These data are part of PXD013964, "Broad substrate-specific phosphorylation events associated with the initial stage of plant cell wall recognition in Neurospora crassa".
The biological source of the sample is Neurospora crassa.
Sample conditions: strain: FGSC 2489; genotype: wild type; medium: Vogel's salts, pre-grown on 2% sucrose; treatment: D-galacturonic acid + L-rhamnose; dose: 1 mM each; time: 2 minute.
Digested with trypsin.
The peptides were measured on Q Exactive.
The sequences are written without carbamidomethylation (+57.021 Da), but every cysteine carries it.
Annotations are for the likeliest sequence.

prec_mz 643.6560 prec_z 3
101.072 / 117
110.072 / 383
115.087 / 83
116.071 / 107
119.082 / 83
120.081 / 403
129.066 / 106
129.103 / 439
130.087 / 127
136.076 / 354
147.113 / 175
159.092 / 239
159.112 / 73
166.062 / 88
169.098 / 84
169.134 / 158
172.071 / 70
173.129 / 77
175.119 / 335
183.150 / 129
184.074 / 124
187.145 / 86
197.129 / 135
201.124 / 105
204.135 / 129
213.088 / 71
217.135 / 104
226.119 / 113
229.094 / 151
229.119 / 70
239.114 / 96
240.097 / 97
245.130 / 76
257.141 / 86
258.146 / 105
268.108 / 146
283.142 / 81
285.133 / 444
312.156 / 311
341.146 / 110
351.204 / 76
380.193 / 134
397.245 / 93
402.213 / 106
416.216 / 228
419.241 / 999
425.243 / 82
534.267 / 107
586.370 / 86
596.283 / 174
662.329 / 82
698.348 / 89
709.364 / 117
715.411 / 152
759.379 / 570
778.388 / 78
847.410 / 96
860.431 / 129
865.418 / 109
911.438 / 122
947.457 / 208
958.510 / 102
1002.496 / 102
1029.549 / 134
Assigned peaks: 175.12 y1, 419.24 y3, 534.27 y4, 662.33 y5, 759.38 y6, 380.19 y6^2, 860.43 y7, 947.46 y8, 285.13 b2, 596.28 b5, 709.36 b6, 698.35 b13^2, 402.21 y3-17, 778.39 b7-18, 865.42 b8-18, 257.14 a2, 169.13 int. PV-28, 173.13 int. IS-28, 197.13 int. PV, 201.12 int. IS, 213.09 int. DP, 217.14 int. PF-28, 226.12 int. PQ, 229.12 int. DI, 245.13 int. PF, 312.16 int. PVD, 341.15 int. PQD, 425.24 int. PVDI, 101.07 immonium Q, 110.07 immonium H, 120.08 immonium F
Peptide call: FHPVDISSVSTPQDPFR (very high, 99%)
Mods: none
Elemental formula: C87H129N23O27
Theoretical neutral mass: 1927.9428 Da
Source protein: Alpha-tubulin suppressor protein Aats1 (NCU00469, Q7RXX6)
Location: 85-101
Neutral mass: 1927.946 Da
Residues the ladder does not order: F1-H2, P3-D5, S7-V9, P15-F16